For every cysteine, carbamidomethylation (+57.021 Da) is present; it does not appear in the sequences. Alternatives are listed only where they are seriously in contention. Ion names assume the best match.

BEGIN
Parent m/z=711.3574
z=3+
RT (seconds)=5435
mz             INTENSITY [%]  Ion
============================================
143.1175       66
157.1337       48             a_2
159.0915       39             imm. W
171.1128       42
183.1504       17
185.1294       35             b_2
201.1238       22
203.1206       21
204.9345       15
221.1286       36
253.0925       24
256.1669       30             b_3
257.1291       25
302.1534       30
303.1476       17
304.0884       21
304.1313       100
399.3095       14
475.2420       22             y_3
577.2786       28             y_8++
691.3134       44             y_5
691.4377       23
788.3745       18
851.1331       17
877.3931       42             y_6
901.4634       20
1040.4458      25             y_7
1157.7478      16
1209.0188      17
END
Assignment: AIAVDPIQGNLYWTDWNR
How sure: 90%
Competing matches: n/a
Calculated monoisotopic mass: 2131.0487 Da; Mass error: +0.8 ppm; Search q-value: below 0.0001; From protein: Nidogen-2 (NID2, A7E306); Protein's organism: Bos taurus; Order taken from the database: A1-I2, V4-N10, T14-D15, W16-R18

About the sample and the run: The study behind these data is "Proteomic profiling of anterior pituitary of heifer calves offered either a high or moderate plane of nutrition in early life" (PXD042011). The sample was prepared from Bos taurus. Experimental condition: material: anterior pituitary; time: 21 weeks of age. The digesting enzyme was trypsin. The mass spectrometer used was Q Exactive HF, with HCD as the fragmentation method.